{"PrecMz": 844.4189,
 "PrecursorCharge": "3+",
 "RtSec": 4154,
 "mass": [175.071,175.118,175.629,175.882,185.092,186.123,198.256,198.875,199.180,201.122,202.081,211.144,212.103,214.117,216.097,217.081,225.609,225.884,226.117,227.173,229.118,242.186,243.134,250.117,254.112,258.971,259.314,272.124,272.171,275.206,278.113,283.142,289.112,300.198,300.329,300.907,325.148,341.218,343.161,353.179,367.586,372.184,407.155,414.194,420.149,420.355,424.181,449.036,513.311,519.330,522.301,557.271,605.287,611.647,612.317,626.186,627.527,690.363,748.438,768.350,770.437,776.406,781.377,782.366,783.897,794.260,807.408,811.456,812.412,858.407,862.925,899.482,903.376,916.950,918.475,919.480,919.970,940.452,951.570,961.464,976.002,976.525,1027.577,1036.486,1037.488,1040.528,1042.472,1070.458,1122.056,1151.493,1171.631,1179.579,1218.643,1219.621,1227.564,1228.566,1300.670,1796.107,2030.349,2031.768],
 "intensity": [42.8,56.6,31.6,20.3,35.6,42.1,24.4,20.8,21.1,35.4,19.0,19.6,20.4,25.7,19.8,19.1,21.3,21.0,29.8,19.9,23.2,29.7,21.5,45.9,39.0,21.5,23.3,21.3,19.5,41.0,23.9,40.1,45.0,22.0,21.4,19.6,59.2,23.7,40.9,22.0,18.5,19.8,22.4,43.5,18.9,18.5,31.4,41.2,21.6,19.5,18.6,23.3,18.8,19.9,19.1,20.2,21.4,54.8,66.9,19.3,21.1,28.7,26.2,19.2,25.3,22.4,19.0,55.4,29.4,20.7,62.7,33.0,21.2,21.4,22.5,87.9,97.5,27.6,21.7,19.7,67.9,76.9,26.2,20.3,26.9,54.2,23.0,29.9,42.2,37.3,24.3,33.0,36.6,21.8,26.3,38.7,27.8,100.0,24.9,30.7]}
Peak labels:
m/z 919.48: y16(2+)
m/z 976.00: y17(2+)
m/z 862.93: y15(2+)
m/z 1040.53: y18(2+)
m/z 289.11: b3
m/z 175.07: b2
m/z 1122.06: y19(2+)
m/z 275.21: y2
m/z 812.41: y14(2+)
m/z 1300.67: y11
m/z 783.90: y13(2+)
m/z 1171.63: y10
m/z 951.57: y8
m/z 519.33: y4
Putative IDs:
1. SSNYEIITGHEEGYFTAIMLKK - highly likely, 90%
Chemical formula: C114H175N27O36S | Calculated monoisotopic mass: 2530.2414 Da | Explained intensity: 19% | Species: Homo sapiens | Neutral mass: 2530.235 Da

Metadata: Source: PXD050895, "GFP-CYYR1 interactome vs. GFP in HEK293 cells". The specimen is from Homo sapiens. Sample details: strain: HEK293; material: cell lysate; extract: GFP-Trap affinity pull-down. The digesting enzyme was trypsin. These are HCD spectra acquired on Q Exactive HF-X.